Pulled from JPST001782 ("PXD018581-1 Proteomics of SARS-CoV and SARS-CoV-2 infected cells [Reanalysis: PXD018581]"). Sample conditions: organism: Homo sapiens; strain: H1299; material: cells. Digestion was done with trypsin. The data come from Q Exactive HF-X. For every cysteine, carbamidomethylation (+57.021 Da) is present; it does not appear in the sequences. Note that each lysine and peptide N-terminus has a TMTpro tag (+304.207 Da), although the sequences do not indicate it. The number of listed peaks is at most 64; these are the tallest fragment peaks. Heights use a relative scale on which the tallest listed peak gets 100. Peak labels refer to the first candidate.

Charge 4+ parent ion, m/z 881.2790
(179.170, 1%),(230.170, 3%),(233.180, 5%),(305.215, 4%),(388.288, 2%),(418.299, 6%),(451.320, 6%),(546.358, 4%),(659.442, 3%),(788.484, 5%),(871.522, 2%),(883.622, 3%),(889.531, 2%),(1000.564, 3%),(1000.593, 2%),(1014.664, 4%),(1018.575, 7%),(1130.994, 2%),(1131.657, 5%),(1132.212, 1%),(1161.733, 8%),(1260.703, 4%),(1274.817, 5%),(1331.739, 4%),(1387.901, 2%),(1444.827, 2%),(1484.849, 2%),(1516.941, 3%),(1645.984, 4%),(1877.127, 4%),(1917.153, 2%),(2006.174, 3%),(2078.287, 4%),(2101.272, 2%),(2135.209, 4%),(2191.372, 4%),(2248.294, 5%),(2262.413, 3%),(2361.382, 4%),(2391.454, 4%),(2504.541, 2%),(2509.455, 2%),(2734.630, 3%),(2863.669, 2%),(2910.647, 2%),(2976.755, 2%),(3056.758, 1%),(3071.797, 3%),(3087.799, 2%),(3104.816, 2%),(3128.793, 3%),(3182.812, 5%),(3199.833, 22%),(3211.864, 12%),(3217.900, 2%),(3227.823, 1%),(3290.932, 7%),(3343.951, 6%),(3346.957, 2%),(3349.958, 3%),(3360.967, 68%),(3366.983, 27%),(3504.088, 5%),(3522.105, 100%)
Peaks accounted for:
- y1+ +K, 451.320
- y2+ +K, 883.622
- y3+ +M, 1014.664
- y4+ +F, 1161.733
- y5+ +L, 1274.817
- y6+ +L, 1387.901
- y7+ +E, 1516.941
- y8+ +E, 1645.984
- y9+ +K, 2078.287
- y10+ +L, 2191.372
- y11+ +A, 2262.413
- y12+ +E, 2391.454
- y13+ +I, 2504.541
- y15+ +TE, 2734.630
- y16+ +E, 2863.669
- y17+ +L, 2976.755
- y18+ +Q, 3104.816
- b1+ +L, 418.299
- b2+ +Q, 546.358
- b3+ +L, 659.442
- b4+ +E, 788.484
- b5+ +T, 889.531
- b6+ +E, 1018.575
- b7+ +I, 1131.657
- b8+ +E, 1260.703
- b9+ +A, 1331.739
- b10+ +L, 1444.827
- b11+ +K, 1877.127
- b12+ +E, 2006.174
- b13+ +E, 2135.209
- b14+ +L, 2248.294
- b15+ +L, 2361.382
- b18+ +FMK, 3071.797
- y18-NH3+, 3087.799
- b5-H2O+, 871.522
- b6-H2O+, 1000.564
- prec+, 3522.105
- intact tag, 305.215
Match: LQLETEIEALKEELLFMKK (confidence 99%)
Mods: only the fixed ones; Calculated mass: 3521.0937 Da; Matched intensity: 56%; Cleavages seen: 18 of 18; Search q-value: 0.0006